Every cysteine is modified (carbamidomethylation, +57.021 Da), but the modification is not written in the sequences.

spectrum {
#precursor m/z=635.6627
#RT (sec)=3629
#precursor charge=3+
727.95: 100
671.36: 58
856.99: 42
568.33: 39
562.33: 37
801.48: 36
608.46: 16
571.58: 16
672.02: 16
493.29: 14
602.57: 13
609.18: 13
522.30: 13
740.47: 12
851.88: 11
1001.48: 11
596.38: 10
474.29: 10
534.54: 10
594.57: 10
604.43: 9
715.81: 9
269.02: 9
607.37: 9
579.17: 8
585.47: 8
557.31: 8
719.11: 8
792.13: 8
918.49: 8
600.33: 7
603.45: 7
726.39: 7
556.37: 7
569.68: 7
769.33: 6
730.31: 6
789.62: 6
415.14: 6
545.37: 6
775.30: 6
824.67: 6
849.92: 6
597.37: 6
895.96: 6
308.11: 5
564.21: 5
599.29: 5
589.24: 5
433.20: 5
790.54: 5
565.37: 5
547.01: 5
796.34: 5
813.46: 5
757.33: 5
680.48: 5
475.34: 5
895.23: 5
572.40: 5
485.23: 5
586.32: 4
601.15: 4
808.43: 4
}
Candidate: DSTM[Oxidation]LDLQAQLKELQR
P(correct): 0.99
Elemental formula: C79H137N23O29S
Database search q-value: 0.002
Peaks accounted for: 433.20: b4-H2O; 493.29: y8++; 545.37: y4; 557.31: y9++; 564.21: b5; 568.33: y14+++; 671.36: y11++; 719.11: y12-H2O++; 727.95: y12++; 801.48: y13++; 851.88: y14++; 856.99: b15-H2O++

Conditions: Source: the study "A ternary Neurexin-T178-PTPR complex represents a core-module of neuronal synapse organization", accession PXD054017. The study covers Mus musculus and Rattus norvegicus. Experimental condition: material: brain membrane fraction; treatment: affinity purification with anti-NRX1A; method: Orbitrap Elite, CID top10. Enzyme used for proteolysis: trypsin. Dissociation method: CID. Fragment m/z values are accurate only to about 0.5.